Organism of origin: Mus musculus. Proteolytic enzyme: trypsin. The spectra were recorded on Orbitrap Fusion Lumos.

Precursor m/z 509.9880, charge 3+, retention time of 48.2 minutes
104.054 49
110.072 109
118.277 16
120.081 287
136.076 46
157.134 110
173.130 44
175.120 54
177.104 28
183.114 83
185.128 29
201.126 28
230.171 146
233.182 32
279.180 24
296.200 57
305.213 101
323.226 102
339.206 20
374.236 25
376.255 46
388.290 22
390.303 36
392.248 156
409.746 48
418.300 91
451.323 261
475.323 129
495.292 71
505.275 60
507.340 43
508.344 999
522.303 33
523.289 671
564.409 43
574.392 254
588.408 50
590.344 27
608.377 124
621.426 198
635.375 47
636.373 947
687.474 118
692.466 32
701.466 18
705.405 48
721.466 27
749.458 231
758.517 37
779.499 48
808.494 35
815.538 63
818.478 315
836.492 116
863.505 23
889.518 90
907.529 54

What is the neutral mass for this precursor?
Neutral mass: 1526.942 Da; formula: (m/z − 1.00728) × 3.

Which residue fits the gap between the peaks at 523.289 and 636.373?
The distance between the peaks is 113.084, which fits the residue mass of leucine or isoleucine (L/I), 113.084.

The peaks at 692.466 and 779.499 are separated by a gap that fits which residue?
The gap is 87.033, which matches serine (S), residue mass 87.032.

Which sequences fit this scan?
[TMTpro]-SMLLSAIGK[TMTpro] (confidence 99%)

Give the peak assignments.
104.054 = Imm-M; 157.134 = int AI-CO; 173.130 = int LS-CO; 183.114 = int LS-H2O; 185.128 = int AI; 201.126 = int LS; 305.213 = cleaved tag; 392.248 = b1; 451.323 = y1; 495.292 = a2; 505.275 = b2-H2O; 508.344 = y2; 523.289 = b2; 608.377 = a3; 621.426 = y3; 636.373 = b3; 692.466 = y4; 721.466 = a4; 749.458 = b4; 779.499 = y5; 808.494 = a5; 818.478 = b5-H2O; 836.492 = b5; 889.518 = b6-H2O; 907.529 = b6

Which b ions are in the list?
b1, b2, b3, b4, b5 and b6.

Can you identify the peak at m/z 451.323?
The signal at m/z 451.323 is annotated y1: the last residue (K), charge 1+.